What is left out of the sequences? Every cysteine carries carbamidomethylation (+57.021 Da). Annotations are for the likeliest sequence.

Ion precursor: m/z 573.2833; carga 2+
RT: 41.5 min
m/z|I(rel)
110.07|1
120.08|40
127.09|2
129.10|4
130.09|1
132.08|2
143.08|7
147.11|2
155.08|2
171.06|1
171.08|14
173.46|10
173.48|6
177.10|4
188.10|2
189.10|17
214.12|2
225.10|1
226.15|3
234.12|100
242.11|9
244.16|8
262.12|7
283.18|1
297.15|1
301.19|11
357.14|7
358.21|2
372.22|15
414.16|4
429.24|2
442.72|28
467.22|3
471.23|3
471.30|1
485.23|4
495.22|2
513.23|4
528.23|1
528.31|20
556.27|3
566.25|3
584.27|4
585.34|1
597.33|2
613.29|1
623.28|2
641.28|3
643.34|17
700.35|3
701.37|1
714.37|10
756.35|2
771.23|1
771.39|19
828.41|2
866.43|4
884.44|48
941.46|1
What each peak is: y1 +K 147.11, b2 +FN 262.12, b4 +EH 528.23, b7 +IKD 884.44, b7(2+) 442.72, y1-NH3 130.09, b7-H2O 866.43, a2 234.12, Imm-H 110.07, Imm-F 120.08
Top candidate: FNEHIKDDK (prob. 65%) or another sequence or form (prob. 35%)

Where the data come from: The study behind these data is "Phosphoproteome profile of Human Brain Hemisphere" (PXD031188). Sample organism: Homo sapiens. Sample conditions: material: brain, frontal cortex; hemisphere: right; extract: TiO2 phosphopeptide enrichment. Enzyme used for proteolysis: trypsin. The peptide ions were fragmented by HCD; the mass spectrometer was Orbitrap Fusion.